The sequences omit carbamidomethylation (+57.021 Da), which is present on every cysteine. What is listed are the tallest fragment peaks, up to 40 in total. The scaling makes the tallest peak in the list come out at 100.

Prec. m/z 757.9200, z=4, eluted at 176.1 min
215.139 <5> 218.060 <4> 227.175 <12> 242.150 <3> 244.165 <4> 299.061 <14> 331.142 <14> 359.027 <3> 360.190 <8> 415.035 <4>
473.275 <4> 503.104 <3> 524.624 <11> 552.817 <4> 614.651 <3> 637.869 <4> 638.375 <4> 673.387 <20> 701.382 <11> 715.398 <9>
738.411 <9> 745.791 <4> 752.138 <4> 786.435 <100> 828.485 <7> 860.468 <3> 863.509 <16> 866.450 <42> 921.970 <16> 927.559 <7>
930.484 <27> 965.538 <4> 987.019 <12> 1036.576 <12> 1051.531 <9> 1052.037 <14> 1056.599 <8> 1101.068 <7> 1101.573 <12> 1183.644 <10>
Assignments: b2+ = 227.175, internal-IQ = 242.150, internal-PVY = 360.190, internal-PVYL = 473.275, y15+++ = 524.624, y10++ = 552.817, y12++ = 637.869, y12++ M+1 = 638.375, y13++ = 673.387, internal-PVYLVE = 701.382, b6+ = 715.398, y15++ = 786.435, b7+ = 828.485, y7-NH3+ = 860.468, y16++ = 866.450, y17-NH3++ = 921.970, b8+ = 927.559, y17++ = 930.484, y18++ = 987.019, y19++ = 1051.531, y19++ M+1 = 1052.037, b9+ = 1056.599, y20++ = 1101.068, y20++ M+1 = 1101.573
First choice: LLEPVYLVEIQCPEAAVGGIYGVLNRR, 90%
Calculated mass: 3027.6216 Da | Share of listed intensity explained: 76% | Cleavages seen: 11 of 26 | Measured neutral mass: 3027.651 Da

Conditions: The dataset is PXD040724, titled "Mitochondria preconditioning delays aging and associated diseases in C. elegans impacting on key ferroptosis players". Biological source: Caenorhabditis elegans. Sample conditions: material: whole worms; extract: tryptic digest of worm lysate. Proteins were proteolysed with trypsin. Which instrument? Q Exactive.